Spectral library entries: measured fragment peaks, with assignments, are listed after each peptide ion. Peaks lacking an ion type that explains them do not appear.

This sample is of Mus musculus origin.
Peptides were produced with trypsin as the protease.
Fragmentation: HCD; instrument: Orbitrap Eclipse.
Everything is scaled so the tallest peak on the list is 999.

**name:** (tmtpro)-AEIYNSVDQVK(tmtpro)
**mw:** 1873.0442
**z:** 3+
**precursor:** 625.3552
"Peak m/z","RelativeIntensity","ion"
"136.076","361","immonium Y"
"159.113","49","internal-SV-CO"
"184.072","86","internal-NS-H2O"
"187.108","42","internal-SV"
"202.082","46","internal-NS"
"244.093","94","internal-DQ"
"278.114","84","internal-YN"
"305.215","131","whole tag"
"376.252","109","b1"
"451.320","999","y1"
"477.300","34","a2"
"505.294","477","b2"
"550.388","336","y2"
"590.383","100","a3"
"600.368","47","b3-H2O"
"618.378","887","b3"
"661.421","125","y3-NH3"
"678.447","93","y3"
"753.446","58","a4"
"781.441","452","b4"
"793.474","256","y4"
"895.484","146","b5"
"964.506","215","b6-H2O"
"982.516","122","b6"
"1093.619","30","y7"
"1196.611","44","b8"
//
Confidence: 99%

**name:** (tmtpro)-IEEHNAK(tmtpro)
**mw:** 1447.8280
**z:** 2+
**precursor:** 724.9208
"Peak m/z","RelativeIntensity","ion"
"110.071","507","immonium H"
"249.098","148","internal-EH-H2O"
"252.109","303","internal-HN"
"267.109","151","internal-EH"
"305.214","999","whole tag"
"323.146","52","internal-HNA"
"363.141","93","internal-EHN-H2O"
"378.141","124","internal-EEH-H2O"
"381.152","83","internal-EHN"
"390.303","639","a1"
"396.151","177","internal-EEH"
"418.298","801","b1"
"451.320","452","y1"
"452.188","50","internal-EHNA"
"510.194","131","internal-EEHN"
"519.345","83","a2"
"522.357","260","y2"
"547.341","617","b2"
"619.372","65","y3-NH3"
"636.400","342","y3"
"648.388","270","a3"
"676.383","739","b3"
"773.458","285","y4"
"785.447","259","a4"
"813.442","356","b4"
"899.489","90","a5"
"902.498","84","y5"
"927.484","298","b5"
"998.523","113","b6"
"1031.548","52","y6"
//
Confidence: 99%